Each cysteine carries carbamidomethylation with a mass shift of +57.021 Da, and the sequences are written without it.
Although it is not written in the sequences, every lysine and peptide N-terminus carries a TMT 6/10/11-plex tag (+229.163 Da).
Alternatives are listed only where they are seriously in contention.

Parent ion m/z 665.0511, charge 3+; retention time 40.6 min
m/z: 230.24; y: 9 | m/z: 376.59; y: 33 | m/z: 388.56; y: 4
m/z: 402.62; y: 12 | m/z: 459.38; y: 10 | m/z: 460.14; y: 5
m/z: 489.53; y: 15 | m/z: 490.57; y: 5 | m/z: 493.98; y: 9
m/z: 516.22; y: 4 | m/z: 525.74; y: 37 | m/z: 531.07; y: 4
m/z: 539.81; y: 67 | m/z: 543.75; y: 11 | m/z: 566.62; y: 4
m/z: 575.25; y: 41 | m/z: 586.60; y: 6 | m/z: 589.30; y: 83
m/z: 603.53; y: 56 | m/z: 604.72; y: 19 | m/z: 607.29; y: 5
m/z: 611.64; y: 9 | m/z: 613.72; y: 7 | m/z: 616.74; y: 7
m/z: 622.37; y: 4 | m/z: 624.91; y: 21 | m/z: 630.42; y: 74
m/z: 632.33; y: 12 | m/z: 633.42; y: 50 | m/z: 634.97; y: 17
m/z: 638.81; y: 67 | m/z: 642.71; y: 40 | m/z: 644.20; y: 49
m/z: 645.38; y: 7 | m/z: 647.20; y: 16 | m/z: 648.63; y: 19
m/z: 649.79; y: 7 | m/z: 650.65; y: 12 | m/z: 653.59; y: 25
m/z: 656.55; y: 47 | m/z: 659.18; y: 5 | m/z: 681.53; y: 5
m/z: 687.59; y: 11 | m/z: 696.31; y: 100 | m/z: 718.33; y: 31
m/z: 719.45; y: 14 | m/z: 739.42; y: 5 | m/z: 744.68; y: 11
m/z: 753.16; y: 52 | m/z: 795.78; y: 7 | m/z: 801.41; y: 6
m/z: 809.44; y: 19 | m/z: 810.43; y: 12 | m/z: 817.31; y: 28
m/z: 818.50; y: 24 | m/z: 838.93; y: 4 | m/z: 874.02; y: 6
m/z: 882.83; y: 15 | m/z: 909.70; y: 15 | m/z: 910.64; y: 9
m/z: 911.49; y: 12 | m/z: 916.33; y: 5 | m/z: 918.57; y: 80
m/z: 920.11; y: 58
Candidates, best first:
* SKENCVVDNIK [confident, 99%]
PTMs: only the fixed ones; Bonds covered: 7 of 10; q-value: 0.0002; Protein: DNA-directed RNA polymerase I subunit RPA2 (POLR1B, Q9H9Y6); Order taken from the database: K2-E3, N4-V6
Peaks accounted for:
mz,ion
376.59,y(1)
402.62,b(3)(2+)
489.53,y(2)
490.57,y(2) M+1
589.30,b(6)(2+)
603.53,y(3)
604.72,y(3) M+1
638.81,b(7)(2+)
659.18,precursor-H2O(3+)
696.31,b(8)(2+)
718.33,y(4)
719.45,y(4) M+1
753.16,b(9)(2+)
809.44,b(10)(2+)
817.31,y(5)
838.93,y(10)(2+)

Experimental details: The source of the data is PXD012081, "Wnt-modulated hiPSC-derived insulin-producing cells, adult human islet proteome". Species: Homo sapiens. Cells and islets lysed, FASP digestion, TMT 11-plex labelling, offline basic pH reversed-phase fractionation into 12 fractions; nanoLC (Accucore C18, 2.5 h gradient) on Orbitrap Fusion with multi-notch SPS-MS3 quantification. Sample details: run type: fraction series; material: hiPSC-derived pancreatic endocrine cells and adult pancreatic islets (mixed in TMT pool); extract: basic pH reversed-phase peptide fraction. Proteolysis: trypsin. Instrument: Orbitrap Fusion, CID. Fragment masses are of low resolution, good to about 0.5 m/z.